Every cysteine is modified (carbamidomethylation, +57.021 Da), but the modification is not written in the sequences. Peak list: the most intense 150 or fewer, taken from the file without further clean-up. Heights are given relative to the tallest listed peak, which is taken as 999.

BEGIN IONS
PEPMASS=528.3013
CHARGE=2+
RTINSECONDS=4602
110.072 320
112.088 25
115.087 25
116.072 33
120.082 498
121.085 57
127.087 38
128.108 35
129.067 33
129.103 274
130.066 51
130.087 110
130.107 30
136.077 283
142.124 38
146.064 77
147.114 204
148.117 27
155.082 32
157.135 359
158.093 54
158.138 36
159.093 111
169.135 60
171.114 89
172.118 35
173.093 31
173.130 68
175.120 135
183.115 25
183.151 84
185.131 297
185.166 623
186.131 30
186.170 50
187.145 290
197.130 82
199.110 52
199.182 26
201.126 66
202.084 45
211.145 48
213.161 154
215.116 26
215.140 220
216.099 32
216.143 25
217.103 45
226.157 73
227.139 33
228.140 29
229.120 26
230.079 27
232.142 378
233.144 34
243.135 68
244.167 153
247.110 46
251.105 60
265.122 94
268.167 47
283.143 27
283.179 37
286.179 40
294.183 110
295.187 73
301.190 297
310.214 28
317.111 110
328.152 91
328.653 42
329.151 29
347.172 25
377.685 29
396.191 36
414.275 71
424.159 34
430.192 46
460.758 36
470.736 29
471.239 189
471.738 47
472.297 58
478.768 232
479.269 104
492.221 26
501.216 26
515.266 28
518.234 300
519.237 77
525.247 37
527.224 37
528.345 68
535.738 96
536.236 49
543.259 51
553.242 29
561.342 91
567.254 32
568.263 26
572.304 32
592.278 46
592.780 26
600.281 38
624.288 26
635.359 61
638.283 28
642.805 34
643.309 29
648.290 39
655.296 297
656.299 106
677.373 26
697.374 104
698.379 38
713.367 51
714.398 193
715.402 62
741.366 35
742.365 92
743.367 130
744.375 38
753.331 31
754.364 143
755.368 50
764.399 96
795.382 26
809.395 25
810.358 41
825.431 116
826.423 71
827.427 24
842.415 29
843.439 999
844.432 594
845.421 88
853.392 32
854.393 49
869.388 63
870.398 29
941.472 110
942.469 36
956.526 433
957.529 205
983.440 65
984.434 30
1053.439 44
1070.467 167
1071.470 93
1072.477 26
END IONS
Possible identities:
* VLEH(+15.99)FLGPK	highly likely, 90%
Calculated mass: 1054.5811 Da | Intensity explained: 41% | Bonds covered: 8 of 8 | Neutral mass: 1054.588 Da
Peak annotations: 110.072 is immonium H, 120.082 is immonium F, 121.085 is immonium F M+1, 129.103 is y1-H2O, 130.087 is y1-NH3, 130.107 is y1-H2O M+1, 147.114 is y1, 148.117 is y1 M+1, 185.166 is a2, 186.170 is a2 M+1, 213.161 is b2, 226.157 is y2-H2O, 227.139 is y2-NH3, 244.167 is y2, 268.167 is LGP internal, 283.179 is y3-H2O, 301.190 is y3, 396.191 is LEH(+15.99) internal, 414.275 is y4, 471.239 is H(+15.99)FLG internal, 478.768 is y8²⁺, 479.269 is y8²⁺ M+1, 543.259 is LEH(+15.99)F internal, 561.342 is y5, 697.374 is y6-NH3, 698.379 is y6-NH3 M+1, 714.398 is y6, 715.402 is y6 M+1, 825.431 is y7-H2O, 826.423 is y7-NH3, 827.427 is y7-NH3 M+1, 843.439 is y7, 956.526 is y8, 957.529 is y8 M+1

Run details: organism=Bombyx mori. Recorded for this sample: material: whole animal; time: egg, freshly laid (white); stage: egg. Digestion: trypsin. Acquired on Orbitrap Exploris 480 with HCD.